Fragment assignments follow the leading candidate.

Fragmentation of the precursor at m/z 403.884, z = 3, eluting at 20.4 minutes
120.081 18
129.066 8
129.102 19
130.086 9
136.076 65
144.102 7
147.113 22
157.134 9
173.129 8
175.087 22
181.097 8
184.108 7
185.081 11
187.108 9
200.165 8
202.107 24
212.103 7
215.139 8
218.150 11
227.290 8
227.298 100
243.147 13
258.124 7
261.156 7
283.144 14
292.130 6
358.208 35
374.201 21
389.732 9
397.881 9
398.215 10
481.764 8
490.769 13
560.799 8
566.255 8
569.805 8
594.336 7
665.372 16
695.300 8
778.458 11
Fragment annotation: y3+ 358.208, y1+ 147.113, y1-H2O+ 129.102, y6+ 665.372, y2-H2O+ 243.147, y8++ 490.769, y7+ 778.458, parent-H2O+++ iso1 398.215, y7++ 389.732, parent-H2O+++ 397.881, y1-NH3+ 130.086, b2+ 129.066, y10++ 569.805, y10-H2O++ 560.799, y5+ 594.336, y2+ 261.156, b3-H2O+ 212.103
Putative peptide: AGTW[Oxidation]LAVHPNK, fairly high
Calculated monoisotopic mass: 1208.6302 Da
Share of listed intensity explained: 35%
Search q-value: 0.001
Protein's organism: Homo sapiens
Order taken from the database: V7-H8

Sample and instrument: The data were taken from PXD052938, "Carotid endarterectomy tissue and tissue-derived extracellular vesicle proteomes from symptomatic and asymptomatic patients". The sample was taken from Homo sapiens. Proteins were digested with trypsin. Instrument = Orbitrap Exploris 480; fragmentation = HCD.